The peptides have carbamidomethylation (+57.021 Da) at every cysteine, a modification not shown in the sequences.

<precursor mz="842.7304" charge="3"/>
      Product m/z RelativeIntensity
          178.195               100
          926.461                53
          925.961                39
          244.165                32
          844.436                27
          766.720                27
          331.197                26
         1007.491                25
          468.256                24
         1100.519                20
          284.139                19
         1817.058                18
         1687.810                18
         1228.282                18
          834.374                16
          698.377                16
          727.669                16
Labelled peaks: 244.165: y2, 284.139: PW internal, 331.197: y3, 468.256: y4, 698.377: y12++, 844.436: y14++, 925.961: y15++, 926.461: y15++ M+1, 1007.491: y16++
Potential peptides:
* GDGPWYYYETIDKELIDHSPK, probability 90%
Mods: none
Molecular formula: C117H164N26O37
Calculated monoisotopic mass: 2525.1751 Da
Matched intensity: 53%
Backbone bonds with an ion: 7 of 20
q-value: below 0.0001
Protein match: NADH dehydrogenase [ubiquinone] 1 beta subcomplex subunit 5, mitochondrial (NDUFB5, O43674)
Protein positions: 164-184
Observed mass: 2525.169 Da
Residues whose order the peaks leave open: G1-W5, Y8-E9, T10-D17, P20-K21

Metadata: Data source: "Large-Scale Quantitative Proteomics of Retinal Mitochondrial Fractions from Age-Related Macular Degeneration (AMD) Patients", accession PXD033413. Sample from Homo sapiens. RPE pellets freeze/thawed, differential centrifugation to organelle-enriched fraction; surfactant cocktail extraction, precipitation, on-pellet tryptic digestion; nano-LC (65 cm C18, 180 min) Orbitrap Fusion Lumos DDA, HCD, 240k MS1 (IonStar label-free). The sample: material: retinal pigment epithelium, organelle-enriched fraction; clinical group: no AMD (Minnesota Grading System stage 1). The sample was digested using trypsin. Mass spectrometer used: Orbitrap Fusion Lumos.